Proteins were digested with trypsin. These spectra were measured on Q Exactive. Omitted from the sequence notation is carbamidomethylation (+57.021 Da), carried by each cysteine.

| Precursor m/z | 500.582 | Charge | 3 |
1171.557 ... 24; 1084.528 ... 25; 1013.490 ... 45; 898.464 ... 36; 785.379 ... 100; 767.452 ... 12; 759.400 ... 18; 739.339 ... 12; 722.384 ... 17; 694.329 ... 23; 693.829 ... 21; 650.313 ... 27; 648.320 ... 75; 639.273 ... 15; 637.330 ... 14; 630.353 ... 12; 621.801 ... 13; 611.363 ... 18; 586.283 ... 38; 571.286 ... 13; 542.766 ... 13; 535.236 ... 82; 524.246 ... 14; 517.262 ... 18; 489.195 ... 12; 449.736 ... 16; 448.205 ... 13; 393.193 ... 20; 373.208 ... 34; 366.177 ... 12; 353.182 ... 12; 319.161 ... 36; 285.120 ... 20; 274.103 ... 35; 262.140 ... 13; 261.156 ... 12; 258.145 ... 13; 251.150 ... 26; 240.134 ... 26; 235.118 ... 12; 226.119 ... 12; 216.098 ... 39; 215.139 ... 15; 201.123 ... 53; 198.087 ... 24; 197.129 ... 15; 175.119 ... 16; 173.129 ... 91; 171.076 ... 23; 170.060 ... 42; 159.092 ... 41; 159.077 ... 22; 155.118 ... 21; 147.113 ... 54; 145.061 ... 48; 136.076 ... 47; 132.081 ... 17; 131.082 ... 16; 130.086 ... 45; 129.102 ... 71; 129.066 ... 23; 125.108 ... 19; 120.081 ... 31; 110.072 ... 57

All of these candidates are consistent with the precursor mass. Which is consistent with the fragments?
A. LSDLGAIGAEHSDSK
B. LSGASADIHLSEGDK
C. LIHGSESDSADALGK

Which one? B, LSGASADIHLSEGDK.

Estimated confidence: 0.99
Ions assigned: 110.072: immonium H, 129.066: GA internal, 129.102: y1-18, 130.086: y1-17, 131.082: AS-28 internal, 145.061: SG internal, 147.113: y1, 159.077: AS internal, 173.129: a2, 198.087: SGA-18 internal, 201.123: b2, 216.098: SGA internal, 240.134: b3-18, 251.150: IH internal, 258.145: b3, 262.140: y2, 274.103: SAD internal, 319.161: y3, 366.177: DIH internal, 393.193: y7(2+), 448.205: y4, 449.736: y8(2+), 535.236: y5, 542.766: y10(2+), 586.283: y11(2+), 621.801: y12(2+), 648.320: y6, 650.313: y13(2+), 693.829: y14(2+), 694.329: y14(2+) M+1, 785.379: y7, 898.464: y8, 1013.490: y9, 1084.528: y10, 1171.557: y11